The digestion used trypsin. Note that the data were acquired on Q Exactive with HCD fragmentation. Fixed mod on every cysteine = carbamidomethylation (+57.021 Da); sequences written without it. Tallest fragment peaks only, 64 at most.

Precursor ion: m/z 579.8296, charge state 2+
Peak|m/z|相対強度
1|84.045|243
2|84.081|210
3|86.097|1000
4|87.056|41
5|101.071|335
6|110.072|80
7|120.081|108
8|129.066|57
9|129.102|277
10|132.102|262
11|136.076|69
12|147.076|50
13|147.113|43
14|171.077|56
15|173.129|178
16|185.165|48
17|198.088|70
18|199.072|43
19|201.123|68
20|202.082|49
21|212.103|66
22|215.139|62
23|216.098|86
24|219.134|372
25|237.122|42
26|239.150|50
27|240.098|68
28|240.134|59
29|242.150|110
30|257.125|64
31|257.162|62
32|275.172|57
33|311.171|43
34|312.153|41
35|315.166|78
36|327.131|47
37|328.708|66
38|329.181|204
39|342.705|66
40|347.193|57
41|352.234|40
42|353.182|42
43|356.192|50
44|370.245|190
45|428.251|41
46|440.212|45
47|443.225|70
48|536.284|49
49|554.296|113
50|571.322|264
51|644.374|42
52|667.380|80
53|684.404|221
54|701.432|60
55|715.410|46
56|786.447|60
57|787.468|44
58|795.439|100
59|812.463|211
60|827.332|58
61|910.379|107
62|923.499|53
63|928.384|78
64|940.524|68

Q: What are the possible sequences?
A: KQISNLQQSI, secure

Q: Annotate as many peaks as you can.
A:
m/z 132.10: y1
m/z 219.13: y2
m/z 347.19: y3
m/z 257.16: b2
m/z 370.25: b3
m/z 571.32: b5
m/z 684.40: b6
m/z 342.71: b6++
m/z 812.46: b7
m/z 940.52: b8
m/z 201.12: y2-H2O
m/z 329.18: y3-H2O
m/z 239.15: b2-H2O
m/z 240.13: b2-NH3
m/z 352.23: b3-H2O
m/z 554.30: b5-NH3
m/z 667.38: b6-NH3
m/z 795.44: b7-NH3
m/z 923.50: b8-NH3
m/z 198.09: internal QS-H2O
m/z 202.08: internal SN
m/z 216.10: internal QS
m/z 242.15: internal QI
m/z 257.13: internal QQ
m/z 315.17: internal ISN
m/z 356.19: internal NLQ
m/z 428.25: internal ISNL
m/z 443.23: internal QISN
m/z 84.05: imm(Q-NH3)
m/z 84.08: imm(K-NH3)
m/z 86.10: imm(L/I)
m/z 87.06: imm(N)
m/z 101.07: imm(Q)

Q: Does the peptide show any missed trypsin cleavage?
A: Total missed: 1 (after K1).

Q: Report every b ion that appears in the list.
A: b2, b3, b5, b6, b7 and b8.

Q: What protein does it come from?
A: Keratin, type II cytoskeletal 1 (KRT1, P04264), residues 417 to 426.

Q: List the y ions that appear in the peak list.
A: y1, y2 and y3.